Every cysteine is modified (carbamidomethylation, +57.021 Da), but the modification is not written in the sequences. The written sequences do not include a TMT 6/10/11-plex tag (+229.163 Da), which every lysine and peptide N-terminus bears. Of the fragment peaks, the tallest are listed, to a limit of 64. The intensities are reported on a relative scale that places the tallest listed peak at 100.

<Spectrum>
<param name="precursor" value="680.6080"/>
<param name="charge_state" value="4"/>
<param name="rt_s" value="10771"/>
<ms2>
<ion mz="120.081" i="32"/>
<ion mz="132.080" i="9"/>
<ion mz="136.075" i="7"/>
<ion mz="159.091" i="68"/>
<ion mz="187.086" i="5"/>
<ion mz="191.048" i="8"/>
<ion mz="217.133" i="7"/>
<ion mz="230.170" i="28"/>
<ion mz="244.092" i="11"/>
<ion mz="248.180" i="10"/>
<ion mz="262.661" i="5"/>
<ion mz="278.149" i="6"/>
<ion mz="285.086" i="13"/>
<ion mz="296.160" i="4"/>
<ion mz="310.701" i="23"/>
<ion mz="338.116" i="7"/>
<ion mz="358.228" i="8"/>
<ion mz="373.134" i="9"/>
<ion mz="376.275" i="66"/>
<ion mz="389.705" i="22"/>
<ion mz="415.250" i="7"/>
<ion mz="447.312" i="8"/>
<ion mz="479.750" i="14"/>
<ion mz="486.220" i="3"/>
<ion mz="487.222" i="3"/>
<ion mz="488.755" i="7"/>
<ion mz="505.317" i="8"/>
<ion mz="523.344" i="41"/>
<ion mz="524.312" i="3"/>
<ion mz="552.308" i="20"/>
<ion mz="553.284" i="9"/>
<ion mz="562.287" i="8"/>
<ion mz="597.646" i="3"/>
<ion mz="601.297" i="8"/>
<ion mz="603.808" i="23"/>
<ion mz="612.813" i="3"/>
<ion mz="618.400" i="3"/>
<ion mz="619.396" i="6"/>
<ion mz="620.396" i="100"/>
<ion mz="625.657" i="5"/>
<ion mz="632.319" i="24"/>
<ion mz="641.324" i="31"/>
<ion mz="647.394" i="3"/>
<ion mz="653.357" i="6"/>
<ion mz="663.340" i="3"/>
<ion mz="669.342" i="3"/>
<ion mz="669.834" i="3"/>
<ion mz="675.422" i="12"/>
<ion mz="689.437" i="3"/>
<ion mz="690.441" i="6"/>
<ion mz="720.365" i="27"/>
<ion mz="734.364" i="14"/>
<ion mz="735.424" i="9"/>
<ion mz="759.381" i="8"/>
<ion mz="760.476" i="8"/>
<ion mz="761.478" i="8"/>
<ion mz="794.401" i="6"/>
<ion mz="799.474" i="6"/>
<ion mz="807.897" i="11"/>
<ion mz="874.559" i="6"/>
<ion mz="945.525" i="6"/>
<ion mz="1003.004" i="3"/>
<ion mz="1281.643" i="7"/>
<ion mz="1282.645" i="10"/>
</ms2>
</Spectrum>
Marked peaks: 376.28 -> y(1), 523.34 -> y(2), 620.40 -> y(3), 310.70 -> y(3)^2+, 735.42 -> y(4), 358.23 -> b(1), 415.25 -> b(2), 552.31 -> b(3), 389.71 -> b(5)^2+, 488.76 -> b(7)^2+, 562.29 -> b(8)^2+, 612.81 -> b(9)^2+, 1281.64 -> b(10), 641.32 -> b(10)^2+, 734.36 -> b(11)^2+, 807.90 -> b(12)^2+, 663.34 -> b(4)-H2O, 479.75 -> b(7)-H2O^2+, 553.28 -> b(8)-H2O^2+, 603.81 -> b(9)-H2O^2+, 632.32 -> b(10)-H2O^2+, 524.31 -> a(3), 278.15 -> PPT-H2O internal, 296.16 -> PPT internal, 601.30 -> PPTFTG internal, 120.08 -> F immonium, 159.09 -> W immonium, 230.17 -> whole tag, 1282.65 -> b(10) isotope
Best candidate: QGHEPPTFTGWFLAWDPFK
Certainty: very high
Elemental formula: C127[13C]8H185N27[15N]2O31; Mass error: +1.0 ppm; Share of listed intensity explained: 71%; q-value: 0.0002; Species: Homo sapiens

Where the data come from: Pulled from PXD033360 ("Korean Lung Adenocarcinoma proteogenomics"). Species: Homo sapiens. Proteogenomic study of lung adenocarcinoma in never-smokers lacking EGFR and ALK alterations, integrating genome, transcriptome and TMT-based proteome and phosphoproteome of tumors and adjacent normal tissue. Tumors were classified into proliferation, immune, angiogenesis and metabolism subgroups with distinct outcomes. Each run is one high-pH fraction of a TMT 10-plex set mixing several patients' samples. Recorded for this sample: material: lung tissue; clinical group: never-smoker lung adenocarcinoma without EGFR or ALK alteration; extract: tryptic peptides, high-pH reversed-phase fraction, global proteome; fraction: 19. The peptides result from digestion with trypsin. Data were collected with HCD fragmentation on Q Exactive.